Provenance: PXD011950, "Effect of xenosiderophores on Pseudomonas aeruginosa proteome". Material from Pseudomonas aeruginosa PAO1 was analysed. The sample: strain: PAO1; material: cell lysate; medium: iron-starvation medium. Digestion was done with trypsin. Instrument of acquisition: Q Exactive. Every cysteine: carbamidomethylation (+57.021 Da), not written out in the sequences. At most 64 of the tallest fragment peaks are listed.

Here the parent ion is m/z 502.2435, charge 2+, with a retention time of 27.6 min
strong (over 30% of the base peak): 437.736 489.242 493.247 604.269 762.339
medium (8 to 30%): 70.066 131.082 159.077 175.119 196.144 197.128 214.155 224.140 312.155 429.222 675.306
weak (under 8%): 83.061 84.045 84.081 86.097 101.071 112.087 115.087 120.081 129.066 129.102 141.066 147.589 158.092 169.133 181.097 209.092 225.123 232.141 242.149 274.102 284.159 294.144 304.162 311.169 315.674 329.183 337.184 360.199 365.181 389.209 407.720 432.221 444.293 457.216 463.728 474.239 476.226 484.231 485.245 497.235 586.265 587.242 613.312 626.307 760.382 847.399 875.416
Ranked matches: {"QLSADGQER": "firm"}
Modified residues: none
Formula: C39H66N14O17
Calculated monoisotopic mass: 1002.4730 Da
Intensity explained: 46%
Bond coverage: 8 of 8
Source protein: AMB antimetabolite synthetase AmbB (ambB, Q9I1H0)
Taxon: Pseudomonas aeruginosa
Observed mass: 1002.472 Da
Peaks accounted for:
imm E-H2O 84.045
imm L/I 86.097
a1+ 101.071
imm R-NH3 112.087
int. SA-CO 131.082
int. SA-H2O 141.066
y1-NH3+ 158.092
int. SA 159.077
y1+ 175.119
a2+ 214.155
b2-H2O+ 224.140
b2-NH3+ 225.123
b2+ 242.149
int. SAD 274.102
y2+ 304.162
b3-H2O+ 311.169
b3-NH3+ 312.155
b3+ 329.183
y3+ 432.221
y4+ 489.242
b5-H2O+ 497.235
y5-NH3+ 587.242
y5+ 604.269
y6+ 675.306
y7+ 762.339
y8+ 875.416